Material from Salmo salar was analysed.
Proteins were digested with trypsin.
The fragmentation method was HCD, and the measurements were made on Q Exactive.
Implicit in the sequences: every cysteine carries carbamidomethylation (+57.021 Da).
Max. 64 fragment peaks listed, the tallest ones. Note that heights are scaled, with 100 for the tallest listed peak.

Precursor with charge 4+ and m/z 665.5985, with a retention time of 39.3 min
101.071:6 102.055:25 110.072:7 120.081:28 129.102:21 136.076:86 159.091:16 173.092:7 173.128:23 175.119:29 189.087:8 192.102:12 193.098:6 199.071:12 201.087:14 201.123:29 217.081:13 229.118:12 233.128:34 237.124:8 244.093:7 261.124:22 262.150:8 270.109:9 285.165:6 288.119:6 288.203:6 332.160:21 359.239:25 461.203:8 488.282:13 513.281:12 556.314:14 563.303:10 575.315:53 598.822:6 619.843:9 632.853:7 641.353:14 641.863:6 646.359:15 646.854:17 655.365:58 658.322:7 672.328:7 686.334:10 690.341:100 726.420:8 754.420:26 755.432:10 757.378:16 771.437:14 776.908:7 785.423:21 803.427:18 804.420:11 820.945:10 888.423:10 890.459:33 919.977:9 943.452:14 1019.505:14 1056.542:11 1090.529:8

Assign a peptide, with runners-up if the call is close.
QRVEQLKQDLAPYAESLDSEALR (firm)

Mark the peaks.
a1: 101.071
imm(E): 102.055
imm(Y): 136.076
internal-AE-CO: 173.092
internal-SL-CO: 173.128
y1: 175.119
internal-ES-CO: 189.087
internal-ES-H2O: 199.071
internal-AE: 201.087
internal-SL: 201.123
internal-ES: 217.081
internal-VE: 229.118
internal-PY-CO: 233.128
internal-QD: 244.093
internal-PY: 261.124
internal-AES-H2O: 270.109
b2: 285.165
internal-AES: 288.119
y2: 288.203
internal-APY: 332.160
y3: 359.239
internal-PYAE: 461.203
y4: 488.282
b4: 513.281
b9²⁺: 563.303
y5: 575.315
b10²⁺: 619.843
b11-H2O²⁺: 646.359
b11-NH3²⁺: 646.854
b11²⁺: 655.365
y6-H2O: 672.328
y6: 690.341
b6: 754.420
b13-NH3²⁺: 776.908
b13²⁺: 785.423
y7: 803.427
b14²⁺: 820.945
y8: 890.459
b16-H2O²⁺: 919.977
y9: 1019.505
y10: 1090.529
Apparently also in the isolation window: YTEKDAGESGYDNGIIWATWHSR (4+), giving y2 262.150, y5 686.334, y6 757.378, y7 943.452, y8 1056.542